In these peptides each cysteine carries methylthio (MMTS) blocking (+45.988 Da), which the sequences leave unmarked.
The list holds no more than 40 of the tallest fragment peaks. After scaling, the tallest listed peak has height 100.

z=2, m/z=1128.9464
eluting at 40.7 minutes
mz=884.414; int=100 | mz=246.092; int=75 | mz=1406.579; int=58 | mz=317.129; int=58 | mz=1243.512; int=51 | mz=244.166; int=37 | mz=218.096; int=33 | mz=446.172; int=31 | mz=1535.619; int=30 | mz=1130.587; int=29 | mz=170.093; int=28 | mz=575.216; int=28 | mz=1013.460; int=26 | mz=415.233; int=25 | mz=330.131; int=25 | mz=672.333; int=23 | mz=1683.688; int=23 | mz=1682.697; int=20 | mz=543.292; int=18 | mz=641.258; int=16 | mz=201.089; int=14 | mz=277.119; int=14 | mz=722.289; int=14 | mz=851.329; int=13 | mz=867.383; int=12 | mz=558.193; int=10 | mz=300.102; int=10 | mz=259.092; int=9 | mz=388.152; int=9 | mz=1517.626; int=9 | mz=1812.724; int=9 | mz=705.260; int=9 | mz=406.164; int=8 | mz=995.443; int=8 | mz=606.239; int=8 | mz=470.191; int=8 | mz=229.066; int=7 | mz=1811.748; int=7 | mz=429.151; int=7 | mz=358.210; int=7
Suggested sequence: NMAEEFEYDDEPDEQGNPK 0.99
Molecular formula: C94H133N23O40S
Intensity explained: 91%
Bonds covered: 14 of 18
Observed mass: 2255.878 Da
Stretches of unproven order: N1-M2, P12-D13, P18-K19
Marked peaks: 201.089 = internal AE | 218.096 = a2 | 229.066 = b2-NH3 | 244.166 = y2 | 246.092 = b2 | 259.092 = internal EE | 277.119 = internal EF | 300.102 = b3-NH3 | 317.129 = b3 | 330.131 = internal AEE | 358.210 = y3 | 388.152 = internal EEF-H2O | 406.164 = internal EEF | 415.233 = y4 | 429.151 = b4-NH3 | 446.172 = b4 | 470.191 = internal PDEQ | 543.292 = y5 | 558.193 = b5-NH3 | 575.216 = b5 | 641.258 = internal PDEQGN | 672.333 = y6 | 705.260 = b6-NH3 | 722.289 = b6 | 851.329 = b7 | 867.383 = y8-NH3 | 884.414 = y8 | 995.443 = y9-H2O | 1013.460 = y9 | 1243.512 = y11 | 1406.579 = y12 | 1535.619 = y13 | 1682.697 = y14 | 1683.688 = y14 M+1 | 1811.748 = y15

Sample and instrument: Taxonomy: Saccharomyces cerevisiae. Sample details: material: mitochondria; method: Orbitrap Exploris 480, DDA positive mode. Digestion protease: trypsin.